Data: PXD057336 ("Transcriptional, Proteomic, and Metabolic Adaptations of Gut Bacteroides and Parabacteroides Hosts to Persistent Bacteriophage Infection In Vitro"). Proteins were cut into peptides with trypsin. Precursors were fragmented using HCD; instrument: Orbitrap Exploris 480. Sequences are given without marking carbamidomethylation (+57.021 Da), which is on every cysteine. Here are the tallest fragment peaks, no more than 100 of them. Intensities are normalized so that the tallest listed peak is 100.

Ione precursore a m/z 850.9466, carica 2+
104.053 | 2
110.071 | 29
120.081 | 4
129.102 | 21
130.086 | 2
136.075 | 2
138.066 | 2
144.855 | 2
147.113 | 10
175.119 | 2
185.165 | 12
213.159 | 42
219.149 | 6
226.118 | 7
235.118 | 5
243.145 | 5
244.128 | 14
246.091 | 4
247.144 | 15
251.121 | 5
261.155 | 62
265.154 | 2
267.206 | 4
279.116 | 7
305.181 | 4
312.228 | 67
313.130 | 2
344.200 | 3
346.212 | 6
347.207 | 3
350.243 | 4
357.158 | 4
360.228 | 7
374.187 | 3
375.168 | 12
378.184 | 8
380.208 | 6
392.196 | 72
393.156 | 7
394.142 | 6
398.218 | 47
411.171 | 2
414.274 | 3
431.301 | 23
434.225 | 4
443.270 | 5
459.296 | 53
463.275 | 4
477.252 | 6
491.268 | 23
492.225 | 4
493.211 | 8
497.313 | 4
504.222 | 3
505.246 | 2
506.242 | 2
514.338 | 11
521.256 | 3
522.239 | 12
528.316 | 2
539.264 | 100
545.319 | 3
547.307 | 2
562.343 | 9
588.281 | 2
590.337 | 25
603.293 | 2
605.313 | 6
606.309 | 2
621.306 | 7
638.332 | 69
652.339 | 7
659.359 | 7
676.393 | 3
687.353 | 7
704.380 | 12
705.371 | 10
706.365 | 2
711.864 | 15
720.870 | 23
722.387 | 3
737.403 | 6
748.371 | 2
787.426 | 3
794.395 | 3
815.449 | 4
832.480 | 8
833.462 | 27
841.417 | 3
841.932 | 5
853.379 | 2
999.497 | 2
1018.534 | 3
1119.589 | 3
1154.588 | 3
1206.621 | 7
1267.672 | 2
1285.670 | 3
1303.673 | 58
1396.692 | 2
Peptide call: LFHPSTGEATLIEGTK
Match confidence: near certain, 99%
Molecular formula: C76H121N19O25
Calculated monoisotopic mass: 1699.8781 Da
Precursor error: +0.3 ppm
Neutral mass: 1699.879 Da
Peaks accounted for: y1 147.113 | y3 305.181 | y4 434.225 | y5 547.307 | y8 832.480 | y10 1018.534 | y11 1119.589 | y12 1206.621 | y13 1303.673 | y13 2+ 652.339 | y14 2+ 720.870 | y15 2+ 794.395 | b2 261.155 | b3 398.218 | b10 2+ 521.256 | b11 1154.588 | b12 1267.672 | b13 1396.692 | y1-H2O 129.102 | y1-NH3 130.086 | y8-NH3 815.449 | y13-H2O 1285.670 | y14-H2O 2+ 711.864 | b2-H2O 243.145 | b3-H2O 380.208 | precursor-H2O 2+ 841.932 | Imm-H 110.071 | Imm-F 120.081